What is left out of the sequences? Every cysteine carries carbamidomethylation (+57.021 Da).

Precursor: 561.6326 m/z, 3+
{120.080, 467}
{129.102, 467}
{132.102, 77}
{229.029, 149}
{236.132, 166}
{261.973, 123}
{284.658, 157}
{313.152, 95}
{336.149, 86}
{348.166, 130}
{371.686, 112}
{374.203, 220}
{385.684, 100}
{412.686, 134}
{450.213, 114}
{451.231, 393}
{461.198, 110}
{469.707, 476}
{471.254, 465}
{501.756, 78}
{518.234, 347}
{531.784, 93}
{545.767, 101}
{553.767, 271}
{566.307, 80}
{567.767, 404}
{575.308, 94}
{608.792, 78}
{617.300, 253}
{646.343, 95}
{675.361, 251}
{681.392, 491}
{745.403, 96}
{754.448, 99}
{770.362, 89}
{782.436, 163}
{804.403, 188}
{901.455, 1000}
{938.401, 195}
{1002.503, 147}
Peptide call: KSSAPPITPECRQVL
Est. probability: 0.99
Alternative assignments: none in contention
Precursor error: -3.7 ppm
Cleavages seen: 8 of 14
Protein: Secretogranin-1 (CHGB, P05060)
Species: Homo sapiens
Neutral mass: 1681.876 Da
Residues whose order the peaks leave open: K1-A4, C11-V14
Fragment annotation:
132.102: y1
675.361: y5
804.403: y6
901.455: y7
451.231: y7^2+
1002.503: y8
501.756: y8^2+
374.203: b4
471.254: b5
236.132: b5^2+
284.658: b6^2+
681.392: b7
782.436: b8
646.343: y11-H2O^2+
754.448: a8
770.362: int PECRQV

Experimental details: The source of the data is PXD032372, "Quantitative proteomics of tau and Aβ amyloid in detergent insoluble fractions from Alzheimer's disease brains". Material from Homo sapiens was analysed. Experimental condition: material: frontal cortex; clinical group: Alzheimer's disease. The digestion used Lys-N. Spectra from Orbitrap Eclipse, fragmentation method HCD.